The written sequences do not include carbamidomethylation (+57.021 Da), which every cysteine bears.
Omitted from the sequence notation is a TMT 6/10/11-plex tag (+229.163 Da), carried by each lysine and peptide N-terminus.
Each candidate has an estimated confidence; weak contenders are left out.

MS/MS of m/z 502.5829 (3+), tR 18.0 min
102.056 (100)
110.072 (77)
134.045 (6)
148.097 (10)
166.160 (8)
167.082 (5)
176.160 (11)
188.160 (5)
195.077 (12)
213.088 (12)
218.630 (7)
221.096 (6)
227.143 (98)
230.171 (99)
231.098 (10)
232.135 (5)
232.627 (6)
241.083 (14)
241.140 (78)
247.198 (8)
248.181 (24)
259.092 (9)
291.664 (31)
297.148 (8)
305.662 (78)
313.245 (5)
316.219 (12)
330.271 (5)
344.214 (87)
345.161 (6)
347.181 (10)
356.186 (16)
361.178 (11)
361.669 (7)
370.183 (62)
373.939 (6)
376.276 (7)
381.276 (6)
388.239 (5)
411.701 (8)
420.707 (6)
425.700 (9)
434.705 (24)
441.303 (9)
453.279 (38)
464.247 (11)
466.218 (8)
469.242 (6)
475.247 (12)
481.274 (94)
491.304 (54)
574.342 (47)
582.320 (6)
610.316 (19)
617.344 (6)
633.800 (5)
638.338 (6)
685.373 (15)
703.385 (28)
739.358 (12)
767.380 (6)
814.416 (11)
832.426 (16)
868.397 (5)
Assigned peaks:
102.056 → immonium E
230.171 → tag ion
481.274 → b2
344.214 → b1
241.140 → b2(2+)
305.662 → b3(2+)
110.072 → immonium H
370.183 → b4(2+)
491.304 → y2
574.342 → y3-64
453.279 → a2
703.385 → y4-64
434.705 → b5(2+)
610.316 → b3
832.426 → y5-64
241.083 → int. EE-18
316.219 → a1
739.358 → b4
361.178 → b4-18(2+)
464.247 → b2-17
231.098 → int. EE-28
425.700 → b5-18(2+)
259.092 → int. EE
297.148 → b3-17(2+)
361.669 → b4-17(2+)
638.338 → y3
232.627 → b2-17(2+)
767.380 → y4
582.320 → a3
134.045 → y1
868.397 → b5
232.135 → b2-18(2+)
Putative IDs: {"NHEEEM(ox)KD": "confident, 99%"}
Modified residues: oxidation on M6
Chemical formula: C56[13C]8H102N14[15N]2O23S
Calculated monoisotopic mass: 1504.7234 Da
Precursor error: +2.3 ppm
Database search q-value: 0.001
Protein match: Keratin, type I cytoskeletal 10 (KRT10, P13645)
Location: 286-293
Species: Homo sapiens
Neutral mass: 1504.727 Da
Peptide ends: one end was not made by the enzyme
Residues whose order the peaks leave open: none

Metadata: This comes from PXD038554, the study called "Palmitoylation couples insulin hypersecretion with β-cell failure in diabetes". The sample originates from Mus musculus. The sample: material: pancreatic islets; extract: acyl-RAC palmitoylated protein enrichment. Digestion was done with trypsin. Instrument of acquisition: Q Exactive HF.